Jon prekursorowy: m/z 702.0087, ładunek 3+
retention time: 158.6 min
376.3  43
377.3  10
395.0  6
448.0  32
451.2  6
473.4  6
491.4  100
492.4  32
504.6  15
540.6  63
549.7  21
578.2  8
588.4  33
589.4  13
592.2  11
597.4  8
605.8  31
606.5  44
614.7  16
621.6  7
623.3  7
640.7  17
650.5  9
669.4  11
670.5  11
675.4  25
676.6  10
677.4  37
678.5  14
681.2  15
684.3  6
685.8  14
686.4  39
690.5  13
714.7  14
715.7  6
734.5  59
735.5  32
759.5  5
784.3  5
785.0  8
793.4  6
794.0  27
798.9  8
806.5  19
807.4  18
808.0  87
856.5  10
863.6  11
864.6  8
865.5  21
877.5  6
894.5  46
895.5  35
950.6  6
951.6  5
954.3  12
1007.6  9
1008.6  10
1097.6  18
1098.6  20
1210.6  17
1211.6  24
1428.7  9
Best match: [+229.1629]-GMGLSMGSM[+15.9949]IC[+57.0215]GWDK[+229.1629]
Est. probability: 0.98
Formula: C83[13C]8H148N20[15N]2O26S4 | Mass error: +0.7 ppm | Intensity explained: 58% | Protein: Proteasome subunit beta type-8 (PSMB8, P28062) | Neutral mass: 2103.004 Da | Order taken from the database: G1-L4, M6-G7
Ions assigned:
491.4  y2
540.6  b9-H2O++
734.5  y4
894.5  y5
376.3  y1
677.4  y3
588.4  b4
735.5  y4 M+1
492.4  y2 M+1
448.0  y5++
605.8  b10++
675.4  b5
549.7  b9++
806.5  b6 or y12-H2O++
1097.6  b9
1210.6  b10
504.6  y6++
714.7  b12++
678.5  y3 M+1
685.8  b11++
589.4  b4 M+1
863.6  b7
676.6  b5 M+1
377.3  y1 M+1
1007.6  y6
578.2  y7++
621.6  y8++
877.5  y5-NH3
950.6  b8
473.4  y2-H2O

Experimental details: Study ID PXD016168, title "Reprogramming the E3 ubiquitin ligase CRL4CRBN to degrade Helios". Derived from Homo sapiens. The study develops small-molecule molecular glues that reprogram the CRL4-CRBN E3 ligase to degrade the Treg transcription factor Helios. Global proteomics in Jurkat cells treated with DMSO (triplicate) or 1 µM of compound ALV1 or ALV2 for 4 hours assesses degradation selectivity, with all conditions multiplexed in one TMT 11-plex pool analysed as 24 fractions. Experimental condition: run type: fraction series; strain: Jurkat; material: cells; health: T-cell acute lymphoblastic leukemia cell line; time: 4 hours; tmt channels: vehicle (DMSO) x3, ALV1 1 µM, ALV2 1 µM; fraction: 13. The sample was digested using trypsin. These are CID spectra acquired on Orbitrap Fusion Lumos. Expect fragment mass errors of up to 0.5 m/z.